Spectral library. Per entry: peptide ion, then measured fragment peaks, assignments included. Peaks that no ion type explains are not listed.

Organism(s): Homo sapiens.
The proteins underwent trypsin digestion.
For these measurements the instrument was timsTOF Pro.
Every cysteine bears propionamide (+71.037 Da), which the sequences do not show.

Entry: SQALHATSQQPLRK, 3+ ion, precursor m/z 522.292
216.098 / 11 b(2)
269.147 / 15 b(5) 2+
286.186 / 13 y(2)-NH3
287.138 / 34 b(3)
513.350 / 100 y(4)
583.325 / 27 y(10) 2+
639.873 / 25 y(11) 2+
641.410 / 25 y(5)
709.357 / 18 b(7)
796.390 / 14 b(8)
856.513 / 11 y(7)
906.454 / 17 b(9)-H2O
1028.586 / 31 y(9)
1029.586 / 37 y(9) isotope
How sure: 99%

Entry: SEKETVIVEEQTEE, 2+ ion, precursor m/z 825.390
378.152 / 26 y(3)
387.150 / 24 int(EEQ)
413.275 / 11 int(TVIV)
474.219 / 14 b(4)
486.221 / 17 int(VEEQ)
488.199 / 16 y(4)-H2O
506.210 / 23 y(4)
575.268 / 11 b(5)
617.243 / 36 y(5)-H2O
635.248 / 14 y(5)
674.337 / 79 b(6)
678.346 / 16 b(12)-H2O 2+
743.365 / 11 b(13)-NH3 2+
743.872 / 13 b(13)-NH3 2+ isotope
746.282 / 14 y(6)-H2O
759.424 / 26 a(7)
764.293 / 36 y(6)
769.410 / 24 b(7)-H2O
772.863 / 11 y(13)-H2O 2+
787.418 / 100 b(7)
816.396 / 17 p-H2O 2+
816.871 / 10 p-NH3 2+
845.356 / 15 y(7)-H2O
863.360 / 44 y(7)
886.485 / 68 b(8)
958.428 / 14 y(8)-H2O
976.449 / 49 y(8)
1015.534 / 33 b(9)
1144.579 / 12 b(10)
1272.634 / 18 b(11)
How sure: 99%